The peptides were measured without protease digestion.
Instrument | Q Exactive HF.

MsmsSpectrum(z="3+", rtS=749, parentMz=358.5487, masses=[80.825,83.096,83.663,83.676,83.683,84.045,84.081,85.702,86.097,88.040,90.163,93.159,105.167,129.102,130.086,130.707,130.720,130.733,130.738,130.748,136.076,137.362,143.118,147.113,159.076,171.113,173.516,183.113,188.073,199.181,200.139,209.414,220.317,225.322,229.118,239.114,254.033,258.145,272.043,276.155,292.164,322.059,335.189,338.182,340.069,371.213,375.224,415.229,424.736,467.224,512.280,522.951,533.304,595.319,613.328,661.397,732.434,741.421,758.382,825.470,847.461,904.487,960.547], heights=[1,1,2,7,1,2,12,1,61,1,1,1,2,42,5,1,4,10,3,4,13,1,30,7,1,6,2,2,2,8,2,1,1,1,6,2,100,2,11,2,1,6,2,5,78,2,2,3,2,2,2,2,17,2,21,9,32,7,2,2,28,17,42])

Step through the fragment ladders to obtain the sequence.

The 3+ precursor ion, m/z 358.5487, has neutral mass 1072.624 Da.

y ions read from the C-terminal end; the starting point is water plus a proton (19.018):
y1 147.113: +128.095 = K
y2 276.155: +129.042 = E
y4 533.304: +257.149 = a gap that fits E + K, or R + T (order open)
y5 661.397: +128.093 = K
y6 732.434: +71.037 = A
y7 847.461: +115.027 = D
y8 960.547: +113.086 = L/I
Delta mass, final y ion to intact peptide (MH+): 113.08 = L/I

Putting the steps together: LLDAK{257.149}EK. This is not a full sequence. Any L could be I.

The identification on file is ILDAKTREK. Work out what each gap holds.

TR weighs 257.149, for the gap of 257.149.
Whole peptide: calculated 1072.624 Da, measured 1072.624.

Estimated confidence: 0.99
Fragment annotation:
mz,ion
147.11,y1
276.16,y2
533.30,y4
661.40,y5
732.43,y6
847.46,y7
960.55,y8
129.10,y1-H2O
130.09,y1-NH3
258.15,y2-H2O
415.23,y3-NH3
199.18,a2
84.05,immonium E-H2O
84.08,immonium K-NH3
86.10,immonium L/I
88.04,immonium D
Further peaks fit a co-eluting peptide: AVYKTHVEK [z=3] - b2 171.11, y3 375.22, y4 512.28, y5 613.33, y6 741.42, y7 904.49